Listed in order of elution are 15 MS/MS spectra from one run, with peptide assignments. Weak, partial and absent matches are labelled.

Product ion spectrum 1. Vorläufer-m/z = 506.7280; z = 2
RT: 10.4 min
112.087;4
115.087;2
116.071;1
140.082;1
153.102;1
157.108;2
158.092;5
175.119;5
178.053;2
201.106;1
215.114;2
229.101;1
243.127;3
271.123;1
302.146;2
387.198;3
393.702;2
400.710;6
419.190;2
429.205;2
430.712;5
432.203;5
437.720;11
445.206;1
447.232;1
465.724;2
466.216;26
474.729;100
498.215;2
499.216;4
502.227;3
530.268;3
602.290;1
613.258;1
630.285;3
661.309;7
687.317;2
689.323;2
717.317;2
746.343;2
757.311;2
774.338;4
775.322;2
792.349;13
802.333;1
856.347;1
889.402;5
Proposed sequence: RMMM[Oxidation]QSGR
Confidence: 80%
Explained peaks: 112.087: immonium R-NH3 | 157.108: y1-H2O | 158.092: y1-NH3 | 175.119: y1 | 215.114: y2-NH3 | 271.123: b2-NH3 | 302.146: y3-NH3 | 419.190: b3 | 447.232: y4 | 474.729: prec-CH4SO 2+ | 498.215: prec-NH3 2+ | 502.227: b4-CH4SO | 530.268: y5-CH4SO | 630.285: b5-CH4SO | 661.309: y6-CH4SO | 717.317: b6-CH4SO | 774.338: b7-CH4SO | 792.349: y7-CH4SO | 856.347: y7

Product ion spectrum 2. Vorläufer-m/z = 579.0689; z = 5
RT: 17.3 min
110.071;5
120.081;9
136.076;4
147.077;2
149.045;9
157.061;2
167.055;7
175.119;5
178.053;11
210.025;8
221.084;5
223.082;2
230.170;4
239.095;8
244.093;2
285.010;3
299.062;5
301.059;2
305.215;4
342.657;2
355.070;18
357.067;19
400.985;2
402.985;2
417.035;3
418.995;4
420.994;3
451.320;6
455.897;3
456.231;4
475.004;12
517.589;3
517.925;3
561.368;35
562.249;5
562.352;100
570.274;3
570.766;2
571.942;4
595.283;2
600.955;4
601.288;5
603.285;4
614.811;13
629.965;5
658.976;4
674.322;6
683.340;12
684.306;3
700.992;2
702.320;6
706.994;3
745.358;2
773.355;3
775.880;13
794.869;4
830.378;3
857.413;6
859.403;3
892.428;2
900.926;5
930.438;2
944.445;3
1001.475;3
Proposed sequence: GERQGSSAGSSSSYGQHGSGSRQSLGHSR
Confidence: 90%
Elemental formula: C112H179N45O46; Theoretical neutral mass: 2890.3051 Da; Mass error: +1.0 ppm; Cleavages seen: 12 of 28; Protein match: Hornerin (HRNR, Q86YZ3); Taxon: Homo sapiens; Stretches of unproven order: G1-S7, G15-Q16, G18-L25, G26-S28
Explained peaks: 110.071: immonium H | 136.076: immonium Y | 175.119: y1 | 342.657: b7-H2O 2+ | 455.897: y13 3+ | 456.231: y4 | 517.589: y15 3+ | 517.925: y15 3+ 13C | 571.942: y16 3+ | 600.955: y17 3+ | 601.288: y17 3+ 13C | 614.811: y12 2+ | 629.965: y18 3+ | 658.976: y19 3+ | 674.322: a7 | 683.340: y13 2+ | 684.306: b7-H2O | 702.320: b7 | 706.994: y21 3+ | 745.358: a8 | 773.355: b8 | 775.880: y15 2+ | 830.378: b9 | 857.413: y16 2+ | 900.926: y17 2+ | 944.445: y18 2+

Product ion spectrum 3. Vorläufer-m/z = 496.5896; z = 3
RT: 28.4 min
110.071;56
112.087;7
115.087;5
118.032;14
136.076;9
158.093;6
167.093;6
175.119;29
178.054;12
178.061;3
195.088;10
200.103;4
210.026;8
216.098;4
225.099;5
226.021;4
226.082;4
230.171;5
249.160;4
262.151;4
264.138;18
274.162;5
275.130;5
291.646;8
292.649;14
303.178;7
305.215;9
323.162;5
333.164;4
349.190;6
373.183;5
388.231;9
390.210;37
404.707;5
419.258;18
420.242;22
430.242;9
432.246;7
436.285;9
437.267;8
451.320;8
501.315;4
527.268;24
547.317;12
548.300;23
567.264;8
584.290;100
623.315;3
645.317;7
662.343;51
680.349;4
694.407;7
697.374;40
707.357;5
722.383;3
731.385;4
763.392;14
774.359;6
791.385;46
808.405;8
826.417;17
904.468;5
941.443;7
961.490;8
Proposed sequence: [TMTpro]-NQN[Deamidated]ELGHSQR
Confidence: 95%
Alternative assignments: [TMTpro]-N[Deamidated]QNELGHSQR 5%
Elemental formula: C54[13C]7H99N19[15N]2O22; Theoretical neutral mass: 1486.7449 Da; Mass error: +1.4 ppm; Cleavages seen: 9 of 9; Protein match: Sideroflexin-2 (Sfxn2, Q925N2); Taxon: Mus musculus; Stretches of unproven order: none
Explained peaks (best match): 110.071: immonium H | 112.087: immonium R-NH3 | 158.093: y1-NH3 | 167.093: internal-GH-CO | 175.119: y1 | 195.088: internal-GH | 216.098: internal-SQ | 225.099: internal-HS | 264.138: y4 2+ | 292.649: y5 2+ | 303.178: y2 | 305.215: tag ion | 349.190: y6 2+ | 373.183: y3-NH3 | 390.210: y3 | 404.707: y7-H2O 2+ | 419.258: b1 | 527.268: y4 | 547.317: b2 | 567.264: y5-NH3 | 584.290: y5 | 645.317: b3-NH3 | 662.343: b3 | 680.349: y6-NH3 | 697.374: y6 | 763.392: a4 | 774.359: b4-NH3 | 791.385: b4 | 808.405: y7-H2O | 826.417: y7 | 904.468: b5 | 941.443: y8 | 961.490: b6

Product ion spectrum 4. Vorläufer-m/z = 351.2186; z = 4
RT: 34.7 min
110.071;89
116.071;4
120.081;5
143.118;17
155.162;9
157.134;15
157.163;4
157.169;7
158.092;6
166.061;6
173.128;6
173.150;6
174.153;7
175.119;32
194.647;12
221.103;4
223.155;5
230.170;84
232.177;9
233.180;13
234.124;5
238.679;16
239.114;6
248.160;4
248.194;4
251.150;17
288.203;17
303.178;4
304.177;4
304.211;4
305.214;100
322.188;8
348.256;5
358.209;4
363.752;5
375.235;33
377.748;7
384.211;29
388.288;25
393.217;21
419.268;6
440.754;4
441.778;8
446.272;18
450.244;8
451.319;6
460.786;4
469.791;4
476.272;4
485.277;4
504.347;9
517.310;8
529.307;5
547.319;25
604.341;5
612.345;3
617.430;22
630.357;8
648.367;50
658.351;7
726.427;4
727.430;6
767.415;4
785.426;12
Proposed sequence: [TMTpro]-KALHTTASLR
Confidence: 50%
Alternative assignments: K[TMTpro]ALHTTASLR 45%
Protein match: OX-2 membrane glycoprotein (Cd200, O54901); Taxon: Mus musculus
Explained peaks (best match): 110.071: immonium H | 158.092: y1-NH3 | 175.119: y1 | 221.103: internal-HT-H2O | 223.155: internal-LH-CO | 239.114: internal-HT | 251.150: internal-LH | 288.203: y2 | 305.214: tag ion | 322.188: internal-ALH | 358.209: y3-NH3 | 375.235: y3 | 377.748: b4 2+ | 384.211: y7-H2O 2+ | 393.217: y7 2+ | 419.268: b5-H2O 2+ | 440.754: y8-H2O 2+ | 446.272: y4 | 469.791: b6-H2O 2+ | 476.272: y9-H2O 2+ | 485.277: y9 2+ | 504.347: b2 | 529.307: y5-H2O | 547.319: y5 | 617.430: b3 | 630.357: y6-H2O | 648.367: y6 | 767.415: y7-H2O | 785.426: y7

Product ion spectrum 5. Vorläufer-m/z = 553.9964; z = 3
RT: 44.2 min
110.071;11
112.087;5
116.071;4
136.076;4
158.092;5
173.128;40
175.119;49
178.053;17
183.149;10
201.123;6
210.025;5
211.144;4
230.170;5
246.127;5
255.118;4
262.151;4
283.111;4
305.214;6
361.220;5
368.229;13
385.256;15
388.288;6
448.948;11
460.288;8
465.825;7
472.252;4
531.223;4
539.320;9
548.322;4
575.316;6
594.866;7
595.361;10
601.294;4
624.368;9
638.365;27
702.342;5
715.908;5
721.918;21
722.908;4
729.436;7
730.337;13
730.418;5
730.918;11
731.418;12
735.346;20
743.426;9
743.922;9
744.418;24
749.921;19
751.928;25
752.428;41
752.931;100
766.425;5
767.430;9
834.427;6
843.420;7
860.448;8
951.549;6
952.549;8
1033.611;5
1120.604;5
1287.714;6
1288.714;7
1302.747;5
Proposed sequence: TVDREELK[TMTpro]PIR
Confidence: 99%
Elemental formula: C66[13C]7H127N19[15N]2O22; Theoretical neutral mass: 1658.9640 Da; Mass error: +2.0 ppm; Cleavages seen: 8 of 10; Protein match: Carnitine O-palmitoyltransferase 1, liver isoform (Cpt1a, P97742); Taxon: Mus musculus; Stretches of unproven order: T1-V2, P9-I10
Explained peaks: 112.087: immonium R-NH3 | 158.092: y1-NH3 | 173.128: a2 | 175.119: y1 | 201.123: b2 | 305.214: tag ion | 368.229: y3-NH3 | 385.256: y3 | 448.948: y8 3+ | 465.825: y5 2+ | 472.252: b4 | 548.322: prec-NH3 3+ | 594.866: y7 2+ | 601.294: b5 | 638.365: b8 2+ | 702.342: a6 | 721.918: y9-NH3 2+ | 730.337: b6 | 743.426: b10 2+ | 743.922: b10 2+ 13C | 843.420: b7

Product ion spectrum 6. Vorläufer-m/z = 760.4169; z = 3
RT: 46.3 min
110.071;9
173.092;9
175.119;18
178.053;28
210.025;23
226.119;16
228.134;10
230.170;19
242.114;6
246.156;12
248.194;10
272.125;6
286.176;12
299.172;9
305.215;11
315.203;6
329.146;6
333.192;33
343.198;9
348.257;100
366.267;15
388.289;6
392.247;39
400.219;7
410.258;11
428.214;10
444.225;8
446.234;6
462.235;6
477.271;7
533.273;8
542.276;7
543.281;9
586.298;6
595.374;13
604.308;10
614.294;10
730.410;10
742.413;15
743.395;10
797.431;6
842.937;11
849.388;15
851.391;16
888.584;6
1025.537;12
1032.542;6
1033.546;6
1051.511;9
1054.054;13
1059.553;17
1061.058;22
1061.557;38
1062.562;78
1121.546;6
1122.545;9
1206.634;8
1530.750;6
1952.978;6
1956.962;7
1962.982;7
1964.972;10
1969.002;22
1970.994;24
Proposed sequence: ATAVIK[TMTpro]YC[Carbamidomethyl]DRSDSGK[TMTpro]
Confidence: 90%
Elemental formula: C85[13C]14H165N23[15N]4O31S; Theoretical neutral mass: 2278.2237 Da; Mass error: +2.3 ppm; Cleavages seen: 6 of 14; Protein match: Titin (Ttn, A2ASS6); Taxon: Mus musculus; Stretches of unproven order: A1-T2, A3-V4, I5-K6, Y7-D9, S11-D12, S13-K15
Explained peaks: 173.092: b2 | 226.119: b3-H2O | 305.215: tag ion | 315.203: a4 | 343.198: b4 | 477.271: y6 2+ | 595.374: y3 | 797.431: y5 | 842.937: b12 2+ | 888.584: b6

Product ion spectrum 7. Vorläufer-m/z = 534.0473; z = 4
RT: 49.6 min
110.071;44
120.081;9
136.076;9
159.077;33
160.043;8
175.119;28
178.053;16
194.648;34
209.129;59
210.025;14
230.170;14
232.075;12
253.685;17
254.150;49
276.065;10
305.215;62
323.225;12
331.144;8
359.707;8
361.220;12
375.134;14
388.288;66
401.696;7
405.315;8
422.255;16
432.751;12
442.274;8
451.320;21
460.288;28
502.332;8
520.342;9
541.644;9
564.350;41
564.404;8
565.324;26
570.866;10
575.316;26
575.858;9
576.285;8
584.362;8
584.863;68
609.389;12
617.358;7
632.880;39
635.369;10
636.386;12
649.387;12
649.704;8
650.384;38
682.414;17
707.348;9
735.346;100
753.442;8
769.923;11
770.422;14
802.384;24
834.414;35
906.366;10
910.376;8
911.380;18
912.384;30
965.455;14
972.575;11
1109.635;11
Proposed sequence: K[TMTpro]TDSK[TMTpro]MVC[Carbamidomethyl]DVVSR
Confidence: 80%
Alternative assignments: [TMTpro]-KTDSK[TMTpro]MVC[Carbamidomethyl]DVVSR 20%
Protein match: Guanine nucleotide-binding protein G(o) subunit alpha (Gnao1, P18872); Taxon: Mus musculus
Explained peaks (best match): 175.119: y1 | 305.215: tag ion | 359.707: b4-H2O 2+ | 361.220: y3 | 375.134: internal-VC[Carbamidomethyl]D | 405.315: a1 | 442.274: y4-H2O | 460.288: y4 | 575.316: y5 | 575.858: b5-H2O 2+ | 584.863: b5 2+ | 617.358: internal-DSK[TMTpro]-H2O | 635.369: internal-DSK[TMTpro] | 649.387: b3 | 650.384: b6 2+ | 735.346: y6 | 834.414: y7 | 965.455: y8

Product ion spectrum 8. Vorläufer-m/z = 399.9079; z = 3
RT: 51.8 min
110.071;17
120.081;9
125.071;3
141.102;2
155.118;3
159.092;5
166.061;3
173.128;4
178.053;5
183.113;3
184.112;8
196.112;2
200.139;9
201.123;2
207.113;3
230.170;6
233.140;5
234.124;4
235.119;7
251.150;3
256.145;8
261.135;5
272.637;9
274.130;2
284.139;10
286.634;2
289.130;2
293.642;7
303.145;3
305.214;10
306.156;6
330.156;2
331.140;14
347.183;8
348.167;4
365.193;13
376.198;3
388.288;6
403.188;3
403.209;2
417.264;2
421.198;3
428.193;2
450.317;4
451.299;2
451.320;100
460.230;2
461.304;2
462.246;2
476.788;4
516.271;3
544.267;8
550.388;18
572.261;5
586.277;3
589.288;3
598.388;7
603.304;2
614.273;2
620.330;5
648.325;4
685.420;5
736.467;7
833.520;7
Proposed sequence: NIHPWVK[TMTpro]
Confidence: 90%
Elemental formula: C51[13C]7H89N13[15N]2O12; Theoretical neutral mass: 1196.6991 Da; Mass error: +2.3 ppm; Cleavages seen: 4 of 6; Protein match: Carbamoyl-phosphate synthase [ammonia], mitochondrial (Cps1, Q8C196); Taxon: Mus musculus; Stretches of unproven order: N1-H3
Explained peaks: 110.071: immonium H | 159.092: immonium W | 200.139: a2 | 235.119: internal-HP | 251.150: internal-IH | 256.145: internal-PW-CO | 284.139: internal-PW | 305.214: tag ion | 347.183: b3-H2O | 348.167: b3-NH3 | 365.193: b3 | 417.264: y4 2+ | 421.198: internal-HPW | 451.320: y1 | 462.246: b4 | 550.388: y2 | 620.330: a5 | 648.325: b5 | 736.467: y3 | 833.520: y4

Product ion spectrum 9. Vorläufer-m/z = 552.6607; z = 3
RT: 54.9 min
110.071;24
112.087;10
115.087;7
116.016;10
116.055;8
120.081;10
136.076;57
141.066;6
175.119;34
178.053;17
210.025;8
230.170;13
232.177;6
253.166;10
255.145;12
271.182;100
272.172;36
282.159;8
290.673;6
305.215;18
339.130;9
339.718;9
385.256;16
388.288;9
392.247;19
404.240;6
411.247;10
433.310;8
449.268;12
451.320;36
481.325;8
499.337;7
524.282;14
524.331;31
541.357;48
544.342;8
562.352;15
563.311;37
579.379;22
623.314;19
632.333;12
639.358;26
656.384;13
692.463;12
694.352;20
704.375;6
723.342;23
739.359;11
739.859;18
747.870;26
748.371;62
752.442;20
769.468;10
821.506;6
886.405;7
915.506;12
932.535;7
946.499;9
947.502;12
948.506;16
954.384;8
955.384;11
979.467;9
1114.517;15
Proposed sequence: K[TMTpro]C[Carbamidomethyl]LEELQK[TMTpro]
Confidence: 45%
Alternative assignments: [TMTpro]-KC[Carbamidomethyl]LEELQK[TMTpro] 40%
Protein match: Proteasome subunit beta type-2 (Psmb2, Q9R1P3); Taxon: Mus musculus
Explained peaks (best match): 305.215: tag ion | 433.310: y1-H2O | 451.320: y1 | 562.352: y2-NH3 | 579.379: y2 | 692.463: y3 | 821.506: y4 | 932.535: y5-H2O | 946.499: b5-H2O

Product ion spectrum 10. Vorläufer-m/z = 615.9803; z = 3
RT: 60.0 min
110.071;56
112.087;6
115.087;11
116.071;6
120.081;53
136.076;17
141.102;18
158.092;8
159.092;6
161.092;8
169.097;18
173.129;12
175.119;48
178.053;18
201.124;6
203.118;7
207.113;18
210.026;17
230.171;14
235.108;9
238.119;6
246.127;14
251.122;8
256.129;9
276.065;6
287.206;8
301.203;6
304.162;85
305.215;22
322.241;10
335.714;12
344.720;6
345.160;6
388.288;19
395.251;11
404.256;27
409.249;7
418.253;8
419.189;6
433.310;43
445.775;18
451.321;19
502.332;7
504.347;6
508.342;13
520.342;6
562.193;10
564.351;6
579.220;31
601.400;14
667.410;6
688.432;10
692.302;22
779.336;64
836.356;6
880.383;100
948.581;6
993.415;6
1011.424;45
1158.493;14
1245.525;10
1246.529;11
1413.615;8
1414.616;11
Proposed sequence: [TMTpro]-KPASFMTSIC[Carbamidomethyl]DER
Confidence: 95%
Elemental formula: C72[13C]7H129N19[15N]2O25S2; Theoretical neutral mass: 1844.9085 Da; Mass error: +5.7 ppm; Cleavages seen: 11 of 12; Stretches of unproven order: P2-A3
Explained peaks: 112.087: immonium R-NH3 | 120.081: immonium F | 141.102: internal-PA-CO | 158.092: y1-NH3 | 169.097: internal-PA | 173.129: internal-SI-CO | 175.119: y1 | 201.124: internal-SI | 207.113: internal-SF-CO | 235.108: internal-SF | 238.119: internal-PAS-H2O | 256.129: internal-PAS | 276.065: internal-C[Carbamidomethyl]D | 301.203: b3 2+ | 304.162: y2 | 305.215: tag ion | 335.714: b4-H2O 2+ | 344.720: b4 2+ | 409.249: b5-H2O 2+ | 418.253: b5 2+ | 419.189: y3 | 433.310: b1 | 562.193: y4-NH3 | 579.220: y4 | 601.400: b3 | 688.432: b4 | 692.302: y5 | 779.336: y6 | 880.383: y7 | 993.415: y8-H2O | 1011.424: y8 | 1158.493: y9 | 1245.525: y10 | 1246.529: y10 13C | 1413.615: y12 | 1414.616: y12 13C

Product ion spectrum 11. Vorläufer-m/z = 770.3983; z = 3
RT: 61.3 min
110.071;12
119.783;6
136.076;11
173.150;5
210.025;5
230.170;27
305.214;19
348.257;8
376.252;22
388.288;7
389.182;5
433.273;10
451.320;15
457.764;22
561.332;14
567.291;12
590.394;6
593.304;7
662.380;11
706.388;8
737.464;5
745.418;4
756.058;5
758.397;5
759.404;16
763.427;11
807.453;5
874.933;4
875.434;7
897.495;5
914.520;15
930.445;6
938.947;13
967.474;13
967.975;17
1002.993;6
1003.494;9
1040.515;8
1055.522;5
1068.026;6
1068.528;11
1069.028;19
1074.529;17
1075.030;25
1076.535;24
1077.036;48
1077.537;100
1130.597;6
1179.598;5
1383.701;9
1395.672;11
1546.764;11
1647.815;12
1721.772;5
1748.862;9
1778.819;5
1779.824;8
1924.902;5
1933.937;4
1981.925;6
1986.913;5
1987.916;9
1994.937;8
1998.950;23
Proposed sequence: [TMTpro]-AGQTTYN[Ammonia-loss]GVTDC[Carbamidomethyl]FRK[TMTpro]
Confidence: 70%
Explained peaks: 136.076: immonium Y | 305.214: tag ion | 348.257: a1 | 376.252: b1 | 433.273: b2 | 451.320: y1 | 457.764: y4 2+ | 561.332: b3 | 590.394: y2-NH3 | 662.380: b4 | 737.464: y3-NH3 | 745.418: b5-H2O | 763.427: b5 | 874.933: y12 2+ | 875.434: y12 2+ 13C | 897.495: y4-NH3 | 914.520: y4 | 930.445: y13-NH3 2+ | 967.474: y14 2+ | 967.975: y14 2+ 13C | 1130.597: y6 | 1179.598: b9 | 1383.701: y9 | 1395.672: b11 | 1546.764: y10 | 1647.815: y11 | 1748.862: y12 | 1933.937: y14

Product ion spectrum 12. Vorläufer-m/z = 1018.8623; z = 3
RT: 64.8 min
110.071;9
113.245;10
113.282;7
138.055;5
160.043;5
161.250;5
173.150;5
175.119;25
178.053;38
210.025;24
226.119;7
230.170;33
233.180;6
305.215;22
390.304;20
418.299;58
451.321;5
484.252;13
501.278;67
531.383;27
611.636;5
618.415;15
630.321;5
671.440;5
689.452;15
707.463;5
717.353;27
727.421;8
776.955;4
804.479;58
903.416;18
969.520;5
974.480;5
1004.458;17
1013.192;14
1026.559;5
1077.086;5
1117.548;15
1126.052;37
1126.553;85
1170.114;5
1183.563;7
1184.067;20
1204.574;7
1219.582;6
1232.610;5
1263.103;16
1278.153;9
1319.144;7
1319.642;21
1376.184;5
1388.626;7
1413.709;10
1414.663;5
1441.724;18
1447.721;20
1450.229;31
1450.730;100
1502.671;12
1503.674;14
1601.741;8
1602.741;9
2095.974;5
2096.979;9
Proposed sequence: [TMTpro]-IISANGC[Carbamidomethyl]K[TMTpro]VDN[Ammonia-loss]SSLTGESEPQTR
Confidence: 70%
Explained peaks: 175.119: y1 | 226.119: internal-PQ | 305.215: tag ion | 390.304: a1 | 418.299: b1 | 484.252: y4-NH3 | 501.278: y4 | 531.383: b2 | 618.415: b3 | 630.321: y5 | 671.440: b4-H2O | 689.452: b4 | 717.353: y6 | 903.416: y8 | 969.520: b13 2+ | 1004.458: y9 | 1013.192: prec-NH3 3+ | 1117.548: y10 | 1126.553: y18 2+ | 1183.563: y19 2+ | 1204.574: y11 | 1319.144: y22 2+ | 1388.626: y13

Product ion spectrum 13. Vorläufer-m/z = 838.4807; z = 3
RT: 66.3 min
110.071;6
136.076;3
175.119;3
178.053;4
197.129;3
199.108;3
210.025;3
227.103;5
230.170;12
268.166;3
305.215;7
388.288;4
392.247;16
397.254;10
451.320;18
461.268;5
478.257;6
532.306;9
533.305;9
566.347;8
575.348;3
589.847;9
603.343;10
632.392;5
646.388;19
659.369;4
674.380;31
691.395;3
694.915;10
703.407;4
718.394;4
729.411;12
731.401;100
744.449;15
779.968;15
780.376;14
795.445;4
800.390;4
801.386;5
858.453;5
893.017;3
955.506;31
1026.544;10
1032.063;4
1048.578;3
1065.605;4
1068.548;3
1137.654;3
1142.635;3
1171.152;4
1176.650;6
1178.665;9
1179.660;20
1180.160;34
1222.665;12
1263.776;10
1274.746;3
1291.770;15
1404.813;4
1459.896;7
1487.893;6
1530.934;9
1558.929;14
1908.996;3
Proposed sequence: K[TMTpro]FAREEIIPVAPEYDK[TMTpro]
Confidence: 75%
Alternative assignments: [TMTpro]-KFAREEIIPVAPEYDK[TMTpro] 25%
Protein match: Medium-chain specific acyl-CoA dehydrogenase, mitochondrial (Acadm, P45952); Taxon: Mus musculus
Explained peaks (best match): 136.076: immonium Y | 268.166: internal-PVA | 305.215: tag ion | 451.320: y1 | 478.257: y5 2+ | 533.305: b6 2+ | 566.347: y2 | 589.847: b7 2+ | 646.388: b8 2+ | 659.369: y9-H2O 2+ | 694.915: b9 2+ | 729.411: y3 | 744.449: b10 2+ | 779.968: b11 2+ | 858.453: y4 | 893.017: b13 2+ | 955.506: y5 | 1026.544: y6 | 1032.063: b15 2+ | 1048.578: b6-NH3 | 1065.605: b6 | 1222.665: y8 | 1263.776: a8 | 1274.746: b8-NH3 | 1291.770: b8 | 1459.896: a10 | 1487.893: b10 | 1530.934: a11 | 1558.929: b11

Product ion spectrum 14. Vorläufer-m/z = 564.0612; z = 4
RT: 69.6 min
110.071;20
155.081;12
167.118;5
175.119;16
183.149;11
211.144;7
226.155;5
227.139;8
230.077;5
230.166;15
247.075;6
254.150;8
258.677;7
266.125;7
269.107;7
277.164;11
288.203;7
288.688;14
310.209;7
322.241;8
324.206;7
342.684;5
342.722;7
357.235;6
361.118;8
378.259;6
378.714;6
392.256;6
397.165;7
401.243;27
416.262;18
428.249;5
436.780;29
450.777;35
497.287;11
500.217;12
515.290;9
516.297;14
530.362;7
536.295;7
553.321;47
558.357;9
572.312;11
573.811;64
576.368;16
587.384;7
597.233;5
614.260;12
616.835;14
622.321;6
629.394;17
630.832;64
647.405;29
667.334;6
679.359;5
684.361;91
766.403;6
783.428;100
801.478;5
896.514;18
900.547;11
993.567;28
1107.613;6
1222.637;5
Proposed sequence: no confident match

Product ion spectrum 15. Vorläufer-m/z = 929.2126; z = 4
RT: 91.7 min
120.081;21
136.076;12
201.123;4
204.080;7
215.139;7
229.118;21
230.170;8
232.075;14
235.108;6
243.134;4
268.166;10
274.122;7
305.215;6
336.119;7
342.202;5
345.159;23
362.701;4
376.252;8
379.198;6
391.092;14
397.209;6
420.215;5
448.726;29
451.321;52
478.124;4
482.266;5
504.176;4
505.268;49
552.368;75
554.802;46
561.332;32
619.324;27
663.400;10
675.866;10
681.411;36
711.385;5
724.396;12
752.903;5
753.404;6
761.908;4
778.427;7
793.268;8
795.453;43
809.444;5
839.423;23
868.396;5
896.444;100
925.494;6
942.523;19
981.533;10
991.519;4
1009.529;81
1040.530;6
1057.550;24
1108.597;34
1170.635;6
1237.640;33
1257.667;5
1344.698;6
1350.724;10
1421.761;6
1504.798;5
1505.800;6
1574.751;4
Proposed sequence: [TMTpro]-AGQYDGLVELATIC[Carbamidomethyl]ALC[Carbamidomethyl]N[Deamidated]DSSLDFNETK[TMTpro]
Confidence: 80%
Alternative assignments: [TMTpro]-AGQYDGLVELATIC[Carbamidomethyl]ALC[Carbamidomethyl]NDSSLDFNETK[TMTpro] isolated at M+1 10%
Protein match: Sarcoplasmic/endoplasmic reticulum calcium ATPase 1 (Atp2a1, Q8R429); Taxon: Mus musculus
Explained peaks (best match): 120.081: immonium F | 136.076: immonium Y | 201.123: internal-SL | 204.080: internal-C[Carbamidomethyl]A-CO | 215.139: internal-TI | 229.118: internal-VE | 232.075: internal-C[Carbamidomethyl]A | 243.134: internal-EL | 274.122: internal-IC[Carbamidomethyl] | 305.215: tag ion | 336.119: internal-YDG | 342.202: internal-LVE | 345.159: internal-IC[Carbamidomethyl]A | 376.252: b1 | 391.092: internal-C[Carbamidomethyl]N[Deamidated]D | 451.321: y1 | 478.124: internal-C[Carbamidomethyl]N[Deamidated]DS | 504.176: internal-LC[Carbamidomethyl]N[Deamidated]D | 552.368: y2 | 561.332: b3 | 663.400: y3-H2O | 681.411: y3 | 724.396: b4 | 778.427: y4-NH3 | 795.453: y4 | 839.423: b5 | 896.444: b6 | 925.494: y5-NH3 | 942.523: y5 | 981.533: a7 | 991.519: b7-H2O | 1009.529: b7 | 1040.530: y6-NH3 | 1057.550: y6 | 1108.597: b8 | 1170.635: y7 | 1237.640: b9 | 1257.667: y8 | 1344.698: y9 | 1350.724: b10 | 1421.761: b11 | 1504.798: b12-H2O | 1505.800: b12-H2O 13C | 1574.751: y11

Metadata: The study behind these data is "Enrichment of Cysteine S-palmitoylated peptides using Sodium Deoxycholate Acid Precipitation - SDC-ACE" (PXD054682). The study covers Acyrthosiphon pisum and Mus musculus. Sample details: material: tissue membrane protein fraction (pooled TMT mix of six tissues); tmt channels: kidney, heart, brain, liver, brown adipose tissue, white adipose tissue (2 replicates each), tissue mixture; extract: SDC-ACE enriched de-palmitoylated peptides; method: TMTpro labelling, high pH RP fractionation, Orbitrap Exploris 480, HCD; fraction: high pH fraction 05. Enzyme used for proteolysis: trypsin. The technique used to fragment the peptides was HCD.